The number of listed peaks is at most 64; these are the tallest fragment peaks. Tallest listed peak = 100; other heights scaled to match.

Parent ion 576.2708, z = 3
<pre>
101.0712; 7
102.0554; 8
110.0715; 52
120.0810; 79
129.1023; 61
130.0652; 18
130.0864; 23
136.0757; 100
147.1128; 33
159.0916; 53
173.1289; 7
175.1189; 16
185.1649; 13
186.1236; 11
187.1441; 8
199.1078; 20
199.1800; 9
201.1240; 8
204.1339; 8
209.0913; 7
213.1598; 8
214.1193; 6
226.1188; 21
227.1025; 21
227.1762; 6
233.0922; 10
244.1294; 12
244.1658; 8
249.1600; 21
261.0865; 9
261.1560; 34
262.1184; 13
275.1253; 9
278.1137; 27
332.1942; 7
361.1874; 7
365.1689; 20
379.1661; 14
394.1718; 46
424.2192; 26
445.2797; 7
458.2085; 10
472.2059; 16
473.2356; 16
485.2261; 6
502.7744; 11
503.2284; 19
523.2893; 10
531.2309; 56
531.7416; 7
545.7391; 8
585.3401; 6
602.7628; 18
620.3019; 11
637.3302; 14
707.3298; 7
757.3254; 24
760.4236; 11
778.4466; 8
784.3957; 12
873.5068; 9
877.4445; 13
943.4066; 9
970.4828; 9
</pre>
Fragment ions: y1 +K at 147.1128, y2 +N at 261.1560, y3 +Y at 424.2192, y4 +V at 523.2893, y5 +N at 637.3302, y6 +F at 784.3957, y7 +W at 970.4828, b3 +(fo)-LDH at 394.1718, b4 +H at 531.2309, b6 +PE at 757.3254, b6²⁺ at 379.1661, b7 +W at 943.4066, b7²⁺ at 472.2059, b8²⁺ +F at 545.7391, b9²⁺ +N at 602.7628, y1-H2O at 129.1023, y1-NH3 at 130.0864, y2-NH3 at 244.1294, y5-NH3 at 620.3019, internal-NV-CO at 186.1236, internal-PE-CO at 199.1078, internal-PE-H2O at 209.0913, internal-NV at 214.1193, internal-PE at 227.1025, internal-FN at 262.1184, internal-HH at 275.1253, internal-YN at 278.1137, internal-FNV at 361.1874, imm E at 102.0554, imm H at 110.0715, imm F at 120.0810, imm Y at 136.0757, imm W at 159.0916
Assignment: (fo)-LDHHPEWFNVYNK (0.90)
PTMs: formylation on the N-terminus; Chemical formula: C81H107N21O22; Theoretical neutral mass: 1725.7900 Da; Cleavages seen: 9 of 12; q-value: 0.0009; Protein match: Pterin-4-alpha-carbinolamine dehydratase (PCBD1, P61457); Residues: 60-72; Observed mass: 1725.791 Da; Order taken from the database: L1-H3, P5-E6

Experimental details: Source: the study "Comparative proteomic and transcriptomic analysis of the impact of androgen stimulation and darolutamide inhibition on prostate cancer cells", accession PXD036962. The sample was obtained from Homo sapiens. Experimental condition: strain: VCaP; material: prostate cancer cell line. The peptides come from proteins digested with trypsin. Recorded with HCD fragmentation (instrument: Q Exactive Plus).